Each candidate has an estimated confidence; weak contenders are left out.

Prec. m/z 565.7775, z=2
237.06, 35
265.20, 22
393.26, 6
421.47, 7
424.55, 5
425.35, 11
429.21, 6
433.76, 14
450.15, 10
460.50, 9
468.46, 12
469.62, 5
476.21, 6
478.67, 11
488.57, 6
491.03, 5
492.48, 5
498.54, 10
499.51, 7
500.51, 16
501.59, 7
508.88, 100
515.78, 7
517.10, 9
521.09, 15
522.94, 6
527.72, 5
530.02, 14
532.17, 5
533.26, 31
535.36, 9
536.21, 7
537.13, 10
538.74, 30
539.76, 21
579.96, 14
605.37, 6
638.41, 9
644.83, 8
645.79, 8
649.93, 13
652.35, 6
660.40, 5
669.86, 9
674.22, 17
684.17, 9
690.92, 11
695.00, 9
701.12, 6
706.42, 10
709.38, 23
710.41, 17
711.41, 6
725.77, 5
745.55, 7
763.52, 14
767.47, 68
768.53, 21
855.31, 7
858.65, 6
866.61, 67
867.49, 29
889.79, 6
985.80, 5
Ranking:
1) TYVGGDIYSR (high, 99%)
Modified residues: none | Chemical formula: C50H75N13O17 | Calculated monoisotopic mass: 1129.5404 Da | Error: +0.1 ppm | Matched intensity: 32% | Bonds covered: 4 of 9 | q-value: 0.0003 | Protein match: Methionine--tRNA ligase (metG, A0A8T5CFF0) | Location: 32-41 | Observed mass: 1129.540 Da
Peak labels:
425.35 y3
767.47 y7
866.61 y8
433.76 y8 2+
265.20 b2
421.47 b4
706.42 b7
237.06 a2
393.26 a4
768.53 y7 isotope
867.49 y8 isotope

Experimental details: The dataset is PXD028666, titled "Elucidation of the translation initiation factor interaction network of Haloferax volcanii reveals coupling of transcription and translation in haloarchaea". The analysed material came from Haloferax volcanii. Nickel-chelating Sepharose affinity eluates dialyzed, trypsin digested, C18 desalted; nanoLC on 50 cm C18 column, Orbitrap Velos Pro, data-dependent CID or HCD MS/MS; Proteome Discoverer SEQUEST search. Sample conditions: material: cytoplasmic extract, nickel affinity eluate; extract: His6-tag co-affinity isolation, tryptic digest. enzyme=trypsin. Fragmentation by CID; spectra measured on LTQ Orbitrap Velos. Expect fragment mass errors of up to 0.5 m/z.